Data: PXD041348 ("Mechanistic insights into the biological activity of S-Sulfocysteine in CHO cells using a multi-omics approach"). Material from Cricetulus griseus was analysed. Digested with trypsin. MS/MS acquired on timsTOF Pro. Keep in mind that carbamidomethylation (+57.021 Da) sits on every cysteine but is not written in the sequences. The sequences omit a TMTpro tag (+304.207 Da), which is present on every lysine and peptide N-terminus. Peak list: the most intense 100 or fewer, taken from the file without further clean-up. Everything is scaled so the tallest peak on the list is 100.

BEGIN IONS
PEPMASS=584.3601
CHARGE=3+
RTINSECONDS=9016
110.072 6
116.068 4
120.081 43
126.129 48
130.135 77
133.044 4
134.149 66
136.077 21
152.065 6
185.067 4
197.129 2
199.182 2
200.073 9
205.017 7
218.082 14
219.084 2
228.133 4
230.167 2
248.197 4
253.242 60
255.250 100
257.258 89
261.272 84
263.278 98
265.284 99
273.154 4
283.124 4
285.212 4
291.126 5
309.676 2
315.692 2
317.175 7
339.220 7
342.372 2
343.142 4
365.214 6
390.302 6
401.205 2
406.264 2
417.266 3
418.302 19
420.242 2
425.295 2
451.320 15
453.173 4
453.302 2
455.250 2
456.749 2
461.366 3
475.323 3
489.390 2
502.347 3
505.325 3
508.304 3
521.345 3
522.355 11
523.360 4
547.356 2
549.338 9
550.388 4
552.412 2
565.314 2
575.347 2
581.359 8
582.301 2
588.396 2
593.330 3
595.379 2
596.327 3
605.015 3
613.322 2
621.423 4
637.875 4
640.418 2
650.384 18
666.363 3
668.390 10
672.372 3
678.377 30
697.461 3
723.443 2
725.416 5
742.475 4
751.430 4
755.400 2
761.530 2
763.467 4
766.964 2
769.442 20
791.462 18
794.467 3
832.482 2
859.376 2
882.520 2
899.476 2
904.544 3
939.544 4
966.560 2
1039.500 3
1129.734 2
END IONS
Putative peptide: IYSTLTAFVK
Estimated confidence: 0.99
Molecular formula: C71[13C]14H137N13[15N]4O21 | Precursor error: +3.3 ppm | Matched intensity: 30% | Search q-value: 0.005
Fragment annotation: 130.135: reporter, 134.149: reporter, 126.129: reporter, 120.081: immonium F, 136.077: immonium Y, 769.442: b4, 418.302: b1, 650.384: b3-H2O, 451.320: y1, 668.390: b3, 581.359: b2, 390.302: a1, 751.430: b4-H2O, 550.388: y2, 697.461: y3, 882.520: b5